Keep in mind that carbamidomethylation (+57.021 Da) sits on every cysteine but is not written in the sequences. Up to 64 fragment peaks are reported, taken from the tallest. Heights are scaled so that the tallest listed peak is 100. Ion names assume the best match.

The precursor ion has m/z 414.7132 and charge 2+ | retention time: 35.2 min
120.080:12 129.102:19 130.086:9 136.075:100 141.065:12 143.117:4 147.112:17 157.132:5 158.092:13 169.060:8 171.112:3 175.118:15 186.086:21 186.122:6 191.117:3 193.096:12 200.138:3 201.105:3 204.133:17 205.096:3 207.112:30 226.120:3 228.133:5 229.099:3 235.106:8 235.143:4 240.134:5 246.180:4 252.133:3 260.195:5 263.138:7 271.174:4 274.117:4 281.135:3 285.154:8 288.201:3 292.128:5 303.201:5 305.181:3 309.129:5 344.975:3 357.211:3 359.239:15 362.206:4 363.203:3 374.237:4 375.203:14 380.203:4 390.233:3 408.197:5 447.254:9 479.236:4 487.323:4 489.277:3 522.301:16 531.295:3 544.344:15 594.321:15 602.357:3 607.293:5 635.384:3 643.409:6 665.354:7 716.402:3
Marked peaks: 136.08 immonium Y | 207.11 a2 | 129.10 y1-H2O | 204.13 y2 | 147.11 y1 | 594.32 y6 | 120.08 immonium F | 130.09 y1-NH3 | 447.25 y5 | 235.11 b2 | 665.35 y7 | 186.12 y2-H2O | 303.20 y3 | 292.13 internal FGS | 274.12 internal FGS-H2O | 390.23 y4 | 205.10 internal FG
Candidate: YAFGSVGK
Reliability: firm, 99%
Modified residues: none | Elemental formula: C39H57N9O11 | Error: -7.1 ppm | Share of listed intensity explained: 49% | Taxon: Mus musculus

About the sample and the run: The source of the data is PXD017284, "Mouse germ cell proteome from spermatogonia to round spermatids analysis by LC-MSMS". The origin of the sample is Mus musculus. Proteins were digested with trypsin. Acquired on Q Exactive HF with HCD.